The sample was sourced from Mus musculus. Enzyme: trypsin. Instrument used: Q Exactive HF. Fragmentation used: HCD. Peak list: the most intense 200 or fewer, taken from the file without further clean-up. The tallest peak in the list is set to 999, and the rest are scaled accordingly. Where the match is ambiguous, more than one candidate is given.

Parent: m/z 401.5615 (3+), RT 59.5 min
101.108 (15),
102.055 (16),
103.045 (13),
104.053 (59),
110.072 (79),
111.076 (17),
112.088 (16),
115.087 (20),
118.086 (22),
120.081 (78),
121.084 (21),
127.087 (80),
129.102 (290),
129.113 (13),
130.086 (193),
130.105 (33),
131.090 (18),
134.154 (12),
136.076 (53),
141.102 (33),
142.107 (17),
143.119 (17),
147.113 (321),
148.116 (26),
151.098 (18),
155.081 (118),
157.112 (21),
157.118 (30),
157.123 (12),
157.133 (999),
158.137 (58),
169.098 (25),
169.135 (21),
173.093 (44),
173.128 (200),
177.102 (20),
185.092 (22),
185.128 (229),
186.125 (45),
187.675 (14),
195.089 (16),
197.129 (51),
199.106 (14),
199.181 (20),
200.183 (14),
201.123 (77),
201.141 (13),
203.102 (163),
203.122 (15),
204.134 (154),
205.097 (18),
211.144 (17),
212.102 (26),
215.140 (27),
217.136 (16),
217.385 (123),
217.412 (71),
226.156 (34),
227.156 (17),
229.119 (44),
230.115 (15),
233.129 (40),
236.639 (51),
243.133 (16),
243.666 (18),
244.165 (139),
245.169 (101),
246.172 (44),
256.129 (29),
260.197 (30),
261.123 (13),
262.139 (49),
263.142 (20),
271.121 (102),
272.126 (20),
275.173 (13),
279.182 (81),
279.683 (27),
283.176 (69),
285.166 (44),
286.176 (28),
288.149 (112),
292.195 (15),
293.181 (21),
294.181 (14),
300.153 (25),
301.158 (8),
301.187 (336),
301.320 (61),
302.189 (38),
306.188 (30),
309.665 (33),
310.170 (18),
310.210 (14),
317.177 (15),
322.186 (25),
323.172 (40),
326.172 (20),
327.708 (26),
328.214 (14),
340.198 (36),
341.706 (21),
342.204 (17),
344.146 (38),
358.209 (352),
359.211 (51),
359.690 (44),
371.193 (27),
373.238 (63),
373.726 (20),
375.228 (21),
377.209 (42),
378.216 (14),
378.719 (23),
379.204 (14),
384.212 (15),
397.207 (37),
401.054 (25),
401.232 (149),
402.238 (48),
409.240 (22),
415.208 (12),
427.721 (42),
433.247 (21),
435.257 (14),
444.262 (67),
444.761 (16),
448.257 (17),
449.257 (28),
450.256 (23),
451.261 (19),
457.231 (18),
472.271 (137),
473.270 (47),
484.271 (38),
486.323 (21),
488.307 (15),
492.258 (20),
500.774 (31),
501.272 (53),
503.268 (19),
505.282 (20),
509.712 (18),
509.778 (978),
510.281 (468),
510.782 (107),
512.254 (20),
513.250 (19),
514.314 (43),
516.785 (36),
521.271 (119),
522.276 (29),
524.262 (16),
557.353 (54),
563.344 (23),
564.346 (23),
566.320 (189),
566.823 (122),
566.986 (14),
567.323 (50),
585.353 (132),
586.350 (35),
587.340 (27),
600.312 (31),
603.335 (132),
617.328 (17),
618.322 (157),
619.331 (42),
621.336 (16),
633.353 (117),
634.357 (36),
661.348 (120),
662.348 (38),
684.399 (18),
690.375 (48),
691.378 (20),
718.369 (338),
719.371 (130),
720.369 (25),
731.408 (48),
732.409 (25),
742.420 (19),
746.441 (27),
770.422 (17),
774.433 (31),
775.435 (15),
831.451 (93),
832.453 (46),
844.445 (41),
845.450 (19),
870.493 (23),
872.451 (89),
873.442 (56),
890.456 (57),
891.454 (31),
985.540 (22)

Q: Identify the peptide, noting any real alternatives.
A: ALMRLPYGPGK, 99%

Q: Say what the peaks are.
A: 101.108 imm(K), 104.053 imm(M), 112.088 imm(R-NH3), 127.087 internal-GP-CO, 129.102 y1-H2O, 129.113 imm(R), 130.086 y1-NH3, 130.105 y1-H2O isotope, 131.090 y1-NH3 isotope, 136.076 imm(Y), 147.113 y1, 148.116 y1 isotope, 151.098 y3(2+), 155.081 internal-GP, 157.133 a2, 158.137 a2 isotope, 185.128 b2, 186.125 y2-H2O, 204.134 y2, 211.144 internal-LP, 212.102 internal-GPG, 233.129 internal-PY-CO, 236.639 b4(2+), 261.123 internal-PY, 283.176 y3-H2O, 288.149 internal-MR, 293.181 b5(2+), 301.187 y3, 302.189 y3 isotope, 309.665 y6(2+), 310.170 y6(2+) isotope, 340.198 y4-H2O, 341.706 b6(2+), 342.204 b6(2+) isotope, 358.209 y4, 359.211 y4 isotope, 401.232 internal-LMR, 402.238 internal-LMR isotope, 444.262 y8(2+), 444.761 y8(2+) isotope, 472.271 b4, 473.270 b4 isotope, 509.778 y9(2+), 510.281 y9(2+) isotope, 510.782 y9(2+) 2nd isotope, 514.314 internal-LMRL, 521.271 y5, 522.276 y5 isotope, 566.320 y10(2+), 566.823 y10(2+) isotope, 567.323 y10(2+) 2nd isotope, 585.353 b5, 618.322 y6, 619.331 y6 isotope, 731.408 y7, 732.409 y7 isotope

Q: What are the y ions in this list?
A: y1, y2, y3, y4, y5, y6, y7, y8, y9 and y10.

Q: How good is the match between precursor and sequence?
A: Against the calculated m/z of 401.5620, the error is -1.2 ppm.

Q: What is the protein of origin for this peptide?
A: Secretogranin-2 (Scg2, Q03517), residues 464 to 474.